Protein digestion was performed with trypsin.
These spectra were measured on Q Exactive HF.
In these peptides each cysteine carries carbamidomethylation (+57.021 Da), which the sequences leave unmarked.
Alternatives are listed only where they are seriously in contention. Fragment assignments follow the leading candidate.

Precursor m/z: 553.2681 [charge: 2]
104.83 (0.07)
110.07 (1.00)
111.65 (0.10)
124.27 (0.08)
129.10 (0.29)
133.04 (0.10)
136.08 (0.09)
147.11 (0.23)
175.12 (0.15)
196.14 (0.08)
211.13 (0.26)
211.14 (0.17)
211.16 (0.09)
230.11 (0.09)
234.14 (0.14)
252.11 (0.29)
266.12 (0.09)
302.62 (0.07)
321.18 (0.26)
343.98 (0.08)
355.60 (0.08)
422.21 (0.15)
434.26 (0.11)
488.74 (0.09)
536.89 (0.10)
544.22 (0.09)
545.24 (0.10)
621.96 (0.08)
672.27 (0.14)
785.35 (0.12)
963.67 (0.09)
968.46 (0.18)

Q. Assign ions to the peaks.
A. {"147.11": "y1", "234.14": "y2", "321.18": "y3", "434.26": "y4", "968.46": "y8", "252.11": "b2", "544.22": "b4", "672.27": "b5", "785.35": "b6", "129.10": "y1-H2O", "110.07": "immonium H", "136.08": "immonium Y"}

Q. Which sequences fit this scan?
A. HNEYQISSK
Estimated probability: 0.99
Alternatives: nothing close